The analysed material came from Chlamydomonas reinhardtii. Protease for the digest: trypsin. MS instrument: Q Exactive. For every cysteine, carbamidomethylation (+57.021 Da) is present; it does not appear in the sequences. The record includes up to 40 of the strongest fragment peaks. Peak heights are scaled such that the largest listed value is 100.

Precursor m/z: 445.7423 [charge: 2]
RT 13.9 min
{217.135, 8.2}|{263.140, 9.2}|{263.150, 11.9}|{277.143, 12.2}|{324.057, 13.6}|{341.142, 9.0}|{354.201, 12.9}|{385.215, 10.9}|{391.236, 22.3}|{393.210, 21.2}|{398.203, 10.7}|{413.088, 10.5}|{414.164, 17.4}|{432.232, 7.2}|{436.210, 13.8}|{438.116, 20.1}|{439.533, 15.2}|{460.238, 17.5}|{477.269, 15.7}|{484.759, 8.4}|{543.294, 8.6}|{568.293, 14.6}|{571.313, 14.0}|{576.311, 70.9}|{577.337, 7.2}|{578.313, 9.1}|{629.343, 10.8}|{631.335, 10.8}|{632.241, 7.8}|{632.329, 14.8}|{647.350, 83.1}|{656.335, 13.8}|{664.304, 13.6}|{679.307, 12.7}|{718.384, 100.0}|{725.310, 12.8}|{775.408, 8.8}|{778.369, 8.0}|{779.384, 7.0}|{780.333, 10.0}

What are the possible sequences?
{"ATAAGQKPF": "99%"}

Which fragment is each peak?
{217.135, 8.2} ?|{263.140, 9.2} y2+|{263.150, 11.9} ?|{277.143, 12.2} ?|{324.057, 13.6} ?|{341.142, 9.0} ?|{354.201, 12.9} b8-H2O++|{385.215, 10.9} ?|{391.236, 22.3} y3+|{393.210, 21.2} ?|{398.203, 10.7} ?|{413.088, 10.5} ?|{414.164, 17.4} ?|{432.232, 7.2} ?|{436.210, 13.8} ?|{438.116, 20.1} ?|{439.533, 15.2} ?|{460.238, 17.5} ?|{477.269, 15.7} ?|{484.759, 8.4} ?|{543.294, 8.6} ?|{568.293, 14.6} ?|{571.313, 14.0} ?|{576.311, 70.9} y5+|{577.337, 7.2} ?|{578.313, 9.1} ?|{629.343, 10.8} ?|{631.335, 10.8} ?|{632.241, 7.8} ?|{632.329, 14.8} ?|{647.350, 83.1} y6+|{656.335, 13.8} ?|{664.304, 13.6} ?|{679.307, 12.7} ?|{718.384, 100.0} y7+|{725.310, 12.8} ?|{775.408, 8.8} ?|{778.369, 8.0} ?|{779.384, 7.0} ?|{780.333, 10.0} ?

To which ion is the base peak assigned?
At m/z 718.384: y7+, corresponding to the last 7 residues (AAGQKPF), charge 1+.